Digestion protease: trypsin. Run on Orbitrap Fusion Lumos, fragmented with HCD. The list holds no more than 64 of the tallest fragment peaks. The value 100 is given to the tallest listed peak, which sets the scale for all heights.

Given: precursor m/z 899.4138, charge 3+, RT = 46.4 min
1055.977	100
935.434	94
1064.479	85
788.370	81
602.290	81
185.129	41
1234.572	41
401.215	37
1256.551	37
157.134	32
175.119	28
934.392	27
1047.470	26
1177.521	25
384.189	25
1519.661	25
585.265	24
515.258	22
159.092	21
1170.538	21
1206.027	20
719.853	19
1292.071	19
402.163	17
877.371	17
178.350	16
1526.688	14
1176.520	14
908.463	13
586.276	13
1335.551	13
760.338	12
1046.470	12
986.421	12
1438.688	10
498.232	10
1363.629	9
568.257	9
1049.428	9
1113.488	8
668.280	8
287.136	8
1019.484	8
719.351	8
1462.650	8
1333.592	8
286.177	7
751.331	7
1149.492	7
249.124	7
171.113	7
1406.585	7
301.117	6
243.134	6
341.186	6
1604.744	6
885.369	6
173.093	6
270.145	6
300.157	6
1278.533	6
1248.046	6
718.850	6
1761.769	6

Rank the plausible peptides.
IATGQDPSREDYEGIEFWSNPER
ID confidence: near certain

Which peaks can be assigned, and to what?
1055.98,y17^2
935.43,y7
1064.48,y8
788.37,y6
602.29,y5
185.13,b2
1234.57,y10
401.22,y3
1256.55,y21^2
157.13,a2
175.12,y1
1177.52,y19^2
384.19,y3-17
1519.66,b14
585.27,y5-17
515.26,y4
159.09,imm(W)
1170.54,b11
1206.03,y20^2
1292.07,y22^2
402.16,int TGQD
877.37,y14-17^2
1526.69,y12
908.46,b9-18
586.28,b6
760.34,b14^2
1046.47,y8-18
498.23,y4-17
1363.63,y11
1113.49,y18^2
287.14,y2-17
1462.65,b13
1333.59,b12
286.18,b3
751.33,b14-18^2
249.12,y4-18^2
171.11,int GI
301.12,int GQD
243.13,int IE
173.09,int AT
300.16,int EGI
1248.05,y21-17^2

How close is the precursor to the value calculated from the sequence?
The error is +1.7 ppm relative to the theoretical m/z of 899.4123.

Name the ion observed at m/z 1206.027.
m/z 1206.027, ion y20^2, the last 20 residues (GQDPSREDYEGIEFWSNPER), charge 2+.

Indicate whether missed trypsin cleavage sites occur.
1 skipped, after R9.